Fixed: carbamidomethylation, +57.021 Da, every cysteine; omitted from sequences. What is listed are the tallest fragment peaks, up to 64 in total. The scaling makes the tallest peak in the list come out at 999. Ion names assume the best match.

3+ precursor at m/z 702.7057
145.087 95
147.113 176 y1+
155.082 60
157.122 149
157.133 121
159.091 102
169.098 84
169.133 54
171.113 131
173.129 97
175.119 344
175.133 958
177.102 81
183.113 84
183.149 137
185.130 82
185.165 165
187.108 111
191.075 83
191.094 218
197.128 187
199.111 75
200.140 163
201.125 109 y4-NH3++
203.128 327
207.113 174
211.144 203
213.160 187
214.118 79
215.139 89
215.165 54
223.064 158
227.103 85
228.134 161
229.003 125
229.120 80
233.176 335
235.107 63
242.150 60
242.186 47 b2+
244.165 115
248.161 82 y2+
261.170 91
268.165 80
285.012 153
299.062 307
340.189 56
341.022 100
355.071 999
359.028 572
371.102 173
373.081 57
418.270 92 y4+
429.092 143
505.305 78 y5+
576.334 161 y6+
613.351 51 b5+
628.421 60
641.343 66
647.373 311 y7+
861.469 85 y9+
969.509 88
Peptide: LKELEQIDFEDVAASGLTK
Conf.: 90%
Modified residues: none
Precursor mass error: +2.9 ppm
Matched intensity: 12%
Bonds covered: 9 of 18
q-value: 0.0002
Protein match: Small ribosomal subunit protein uS2 (rpsB, A0ABY3Z2H7)
Location: 114-132
Taxon: Streptomyces rimosus

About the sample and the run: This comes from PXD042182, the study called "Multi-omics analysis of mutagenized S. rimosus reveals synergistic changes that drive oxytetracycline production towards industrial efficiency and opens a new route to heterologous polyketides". Sample from Streptomyces rimosus subsp. rimosus. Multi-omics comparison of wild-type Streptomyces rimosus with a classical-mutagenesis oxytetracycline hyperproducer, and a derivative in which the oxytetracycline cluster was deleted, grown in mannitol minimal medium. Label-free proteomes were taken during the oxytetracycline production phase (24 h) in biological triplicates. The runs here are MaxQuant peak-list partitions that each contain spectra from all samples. Conditions of this sample: material: cells. Peptides were generated by digestion with trypsin. MS used: Q Exactive HF. Processing: isotope clusters collapsed and converted to charge 1; other peaks left as measured.